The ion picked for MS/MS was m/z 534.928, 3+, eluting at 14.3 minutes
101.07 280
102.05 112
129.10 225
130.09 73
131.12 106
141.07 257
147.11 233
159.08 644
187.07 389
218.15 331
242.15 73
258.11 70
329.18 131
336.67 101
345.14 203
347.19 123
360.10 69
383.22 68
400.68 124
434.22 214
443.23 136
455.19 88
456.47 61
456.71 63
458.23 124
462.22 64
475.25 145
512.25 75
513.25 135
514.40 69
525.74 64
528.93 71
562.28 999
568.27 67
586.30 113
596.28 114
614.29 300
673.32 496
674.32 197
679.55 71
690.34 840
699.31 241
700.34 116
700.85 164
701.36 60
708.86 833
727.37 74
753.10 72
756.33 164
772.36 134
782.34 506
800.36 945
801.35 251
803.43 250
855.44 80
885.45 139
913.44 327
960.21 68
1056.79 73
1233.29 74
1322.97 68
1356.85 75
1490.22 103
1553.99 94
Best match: GEPRDSGTLQSQEAK
Reliability: high, 99%
Competing matches: none in contention
Modified residues: none; Monoisotopic mass: 1601.7645 Da; Explained intensity: 74%; Cleavages seen: 9 of 14
Fragment matches:
m/z 147.11: y1
m/z 218.15: y2
m/z 347.19: y3
m/z 475.25: y4
m/z 562.28: y5
m/z 690.34: y6
m/z 803.43: y7
m/z 708.86: y13++
m/z 187.07: b2
m/z 699.31: b7
m/z 800.36: b8
m/z 400.68: b8++
m/z 913.44: b9
m/z 129.10: y1-H2O
m/z 130.09: y1-NH3
m/z 329.18: y3-H2O
m/z 458.23: y4-NH3
m/z 673.32: y6-NH3
m/z 336.67: y6-H2O++
m/z 700.34: y13-NH3++
m/z 782.34: b8-H2O
m/z 512.25: b10-H2O++
m/z 159.08: a2
m/z 772.36: a8
m/z 528.93: prec-H2O+++
m/z 242.15: int. LQ
m/z 258.11: int. QE
m/z 345.14: int. SQE
m/z 513.25: int. PRDSG
m/z 614.29: int. PRDSGT
m/z 101.07: imm. Q
m/z 102.05: imm. E

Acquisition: The sample under study is from Homo sapiens. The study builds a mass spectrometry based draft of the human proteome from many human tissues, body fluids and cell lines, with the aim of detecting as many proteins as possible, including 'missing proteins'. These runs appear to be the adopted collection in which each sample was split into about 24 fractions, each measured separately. Protein cleavage by trypsin. Fragmentation by HCD.